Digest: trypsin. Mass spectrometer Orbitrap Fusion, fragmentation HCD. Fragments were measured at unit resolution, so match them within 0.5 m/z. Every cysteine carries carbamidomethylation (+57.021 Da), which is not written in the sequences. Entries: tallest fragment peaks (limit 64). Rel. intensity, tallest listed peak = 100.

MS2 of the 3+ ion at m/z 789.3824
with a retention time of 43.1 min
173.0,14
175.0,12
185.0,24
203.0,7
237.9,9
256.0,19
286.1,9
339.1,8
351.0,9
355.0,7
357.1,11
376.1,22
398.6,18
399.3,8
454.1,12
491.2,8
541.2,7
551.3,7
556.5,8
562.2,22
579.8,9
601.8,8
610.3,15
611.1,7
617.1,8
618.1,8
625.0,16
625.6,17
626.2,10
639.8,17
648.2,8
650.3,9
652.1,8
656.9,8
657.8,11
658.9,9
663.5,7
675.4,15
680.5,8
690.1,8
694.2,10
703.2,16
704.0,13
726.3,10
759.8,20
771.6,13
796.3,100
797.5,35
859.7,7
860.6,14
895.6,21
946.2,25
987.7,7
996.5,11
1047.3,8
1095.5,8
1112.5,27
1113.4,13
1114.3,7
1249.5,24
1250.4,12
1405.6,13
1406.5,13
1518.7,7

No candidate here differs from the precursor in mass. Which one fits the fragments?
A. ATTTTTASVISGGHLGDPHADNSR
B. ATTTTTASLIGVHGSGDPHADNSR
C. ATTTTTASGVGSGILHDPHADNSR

B. Matched fragment ions of the b and y series: 14 for A, 21 for B and 13 for C.

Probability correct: 99%
Peaks accounted for: 173.0: b2, 175.0: y1, 256.0: b3-18, 357.1: b4-18, 376.1: y3, 398.6: y7^2, 491.2: y4, 562.2: y5, 625.0: y12^2 or y19-18^3, 648.2: b7, 694.2: y14-18^2, 703.2: y14^2, 759.8: y15^2, 796.3: y7, 859.7: y17^2, 895.6: y18^2, 946.2: y19^2, 1047.3: y21^2, 1095.5: y11-17, 1112.5: y11, 1113.4: y11 isotope, 1249.5: y12, 1250.4: y12 isotope, 1405.6: y14, 1406.5: y14 isotope, 1518.7: y15